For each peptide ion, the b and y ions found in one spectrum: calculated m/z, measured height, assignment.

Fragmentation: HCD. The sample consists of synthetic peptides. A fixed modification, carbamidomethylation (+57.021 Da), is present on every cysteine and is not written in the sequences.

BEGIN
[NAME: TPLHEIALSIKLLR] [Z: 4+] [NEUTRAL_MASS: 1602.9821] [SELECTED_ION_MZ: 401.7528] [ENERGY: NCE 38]
Peak m/z   Height     ion
================================
175.119    550        y1
199.108    20         b2
225.129    40         b4 2+
265.195    80         y4 2+
288.203    250        y2
321.737    40         y5 2+
365.253    130        y6 2+
401.287    1000       y3
421.795    70         y7 2+
431.606    120        y11 3+
449.251    70         b4
457.313    100        y8 2+
513.855    30         y9 2+
529.382    830        y4
578.293    40         b5
578.377    20         y10 2+
642.466    230        y5
646.906    60         y11 2+
691.377    10         b6
729.498    590        y6
762.414    30         b7
842.582    160        y7
913.619    250        y8
1026.703   170        y9
1155.746   100        y10
END

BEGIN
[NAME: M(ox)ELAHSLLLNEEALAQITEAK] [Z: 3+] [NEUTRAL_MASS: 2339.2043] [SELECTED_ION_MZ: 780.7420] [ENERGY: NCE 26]
Peak m/z   Height     ion
================================
147.113    99         y1
218.150    136        y2
347.193    123        y3
399.694    37         b7 2+
437.256    49         y8 2+
448.240    259        y4
456.236    99         b8 2+
512.778    136        b9 2+
561.324    173        y5
569.800    161        b10 2+
634.321    407        b11 2+
689.383    457        y6
698.842    432        b12 2+
734.361    469        b13 2+
760.420    1000       y7
790.903    49         b14 2+
798.381    185        b7
826.422    49         b15 2+
873.504    605        y8
911.466    506        b8
944.541    580        y9
1024.550   444        b9
1073.584   358        y10
1138.593   185        b10
1202.626   173        y11
1316.669   111        y12
1467.715   37         b13
END

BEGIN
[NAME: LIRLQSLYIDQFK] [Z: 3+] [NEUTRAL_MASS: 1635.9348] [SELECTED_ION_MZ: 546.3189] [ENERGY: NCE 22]
Peak m/z   Height     ion
================================
147.113    10         y1
227.175    30         b2
294.181    20         y2
312.713    70         b5 2+
325.679    90         y5 2+
356.229    180        b6 2+
383.277    20         b3
407.211    270        y6 2+
412.771    230        b7 2+
422.240    40         y3
463.753    40         y7 2+
494.303    160        b8 2+
496.361    10         b4
507.269    20         y8 2+
537.267    320        y4
550.845    30         b9 2+
608.358    20         b10 2+
624.419    90         b5
650.351    620        y5
705.891    190        y11 2+
711.451    370        b6
762.433    80         y12 2+
813.414    1000       y6
824.535    390        b7
926.498    60         y7
987.599    130        b8
1013.530   80         y8
END

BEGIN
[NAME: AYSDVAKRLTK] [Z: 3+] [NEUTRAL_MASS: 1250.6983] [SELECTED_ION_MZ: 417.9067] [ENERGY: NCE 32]
Peak m/z   Height     ion
================================
147.113    230        y1
235.108    90         b2
248.160    60         y2
323.224    20         y5 2+
358.742    120        y6 2+
361.245    30         y3
408.277    360        y7 2+
465.790    220        y8 2+
509.306    1000       y9 2+
517.346    190        y4
590.838    260        y10 2+
645.441    300        y5
716.478    680        y6
815.546    160        y7
930.573    100        y8
1017.605   60         y9
END

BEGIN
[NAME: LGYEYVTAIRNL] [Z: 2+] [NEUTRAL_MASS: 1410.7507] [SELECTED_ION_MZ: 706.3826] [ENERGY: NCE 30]
Peak m/z   Height     ion
================================
171.113    50         b2
334.176    210        b3
402.246    130        y3
463.219    180        b4
515.330    170        y4
586.367    280        y5
626.282    70         b5
687.415    1000       y6
725.350    30         b6
786.483    660        y7
949.547    630        y8
1078.589   270        y9
1241.652   30         y10
1298.674   100        y11
END

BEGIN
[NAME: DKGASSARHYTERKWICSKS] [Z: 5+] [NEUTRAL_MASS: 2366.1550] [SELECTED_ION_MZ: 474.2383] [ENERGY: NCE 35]
Peak m/z   Height     ion
================================
106.050    852        y1
234.145    358        y2
244.129    235        b2
301.151    62         b3
304.155    37         b9 3+
321.177    198        y3
355.527    37         y8 3+
372.188    86         b4
387.199    62         b8 2+
455.728    284        b9 2+
481.208    420        y4
486.578    99         y11 3+
487.239    123        b13 3+
532.265    494        y12 3+
532.787    111        y8 2+
584.298    99         y13 3+
591.964    111        b15 3+
594.292    111        y5
597.308    148        y9 2+
607.977    235        y14 3+
636.988    543        y15 3+
647.832    247        y10 2+
665.999    1000       y16 3+
729.364    111        y11 2+
END

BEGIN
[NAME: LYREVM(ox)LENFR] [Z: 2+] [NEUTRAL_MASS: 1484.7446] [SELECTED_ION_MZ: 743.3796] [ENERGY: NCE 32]
Peak m/z   Height     ion
================================
175.119    1000       y1
277.155    333        b2
322.187    167        y2
433.256    500        b3
436.230    833        y3
562.298    167        b4
565.273    167        y4
661.367    333        b5
678.357    500        y5
808.402    167        b6
924.461    167        y7
1050.529   167        b8
1053.503   167        y8
END

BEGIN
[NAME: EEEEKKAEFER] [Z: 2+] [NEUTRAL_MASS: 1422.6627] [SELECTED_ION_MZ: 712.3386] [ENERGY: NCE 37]
Peak m/z   Height     ion
================================
175.119    360        y1
259.092    330        b2
304.162    80         y2
388.135    110        b3
390.206    50         y6 2+
451.230    260        y3
454.253    90         y7 2+
518.775    70         y8 2+
580.273    240        y4
583.296    90         y9 2+
647.817    60         y10 2+
651.310    990        y5
779.405    1000       y6
907.500    430        y7
1036.542   210        y8
1165.585   140        y9
END

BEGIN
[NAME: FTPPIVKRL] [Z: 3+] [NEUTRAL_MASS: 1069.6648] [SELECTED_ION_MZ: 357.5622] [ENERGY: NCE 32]
Peak m/z   Height     ion
================================
249.123    50         b2
288.203    30         y2
314.729    30         y5 2+
363.255    510        y6 2+
411.782    320        y7 2+
416.298    120        y3
515.366    500        y4
628.450    320        y5
725.503    1000       y6
END

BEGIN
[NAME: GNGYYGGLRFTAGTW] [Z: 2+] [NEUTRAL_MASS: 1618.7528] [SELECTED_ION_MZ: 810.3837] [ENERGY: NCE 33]
Peak m/z   Height     ion
================================
172.072    316        b2
205.097    886        y1
229.093    380        b3
306.145    253        y2
392.156    76         b4
838.421    127        y7
938.448    114        b9
951.505    76         y8
1065.548   1000       y10
1085.516   51         b10
1186.564   76         b11
1228.611   861        y11
1257.601   101        b12
1314.623   165        b13
1391.674   76         y12
END

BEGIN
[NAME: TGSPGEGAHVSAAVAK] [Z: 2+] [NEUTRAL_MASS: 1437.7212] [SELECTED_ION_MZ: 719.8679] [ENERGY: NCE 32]
Peak m/z   Height     ion
================================
147.113    100        y1
159.076    70         b2
218.150    180        y2
246.108    50         b3
317.218    50         y3
388.255    30         y4
391.730    10         y8 2+
455.759    20         y10 2+
459.293    20         y5
520.280    30         y11 2+
529.225    10         b6
546.325    100        y6
548.791    70         y12 2+
561.762    20         b13 2+
597.317    1000       y13 2+
640.833    140        y14 2+
645.393    80         y7
657.284    10         b8
669.344    40         y15 2+
782.452    120        y8
794.343    40         b9
853.489    40         y9
893.411    40         b10
910.510    150        y10
980.443    10         b11
1039.553   40         y11
1051.480   20         b12
1096.575   90         y12
1122.517   70         b13
1193.627   120        y13
1221.586   60         b14
1292.623   30         b15
END

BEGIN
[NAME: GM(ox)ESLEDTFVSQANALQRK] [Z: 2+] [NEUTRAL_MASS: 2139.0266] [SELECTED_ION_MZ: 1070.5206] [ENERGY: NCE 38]
Peak m/z   Height     ion
================================
147.113    30         y1
205.064    360        b2
303.214    80         y2
334.107    170        b3
421.139    120        b4
431.272    140        y3
534.223    50         b5
544.357    160        y4
615.394    130        y5
729.437    190        y6
800.474    330        y7
803.913    10         y14 2+
879.340    20         b8
928.532    220        y8
1015.564   1000       y9
1114.633   440        y10
1261.701   330        y11
1362.749   280        y12
1477.776   210        y13
1606.818   150        y14
1719.902   20         y15
END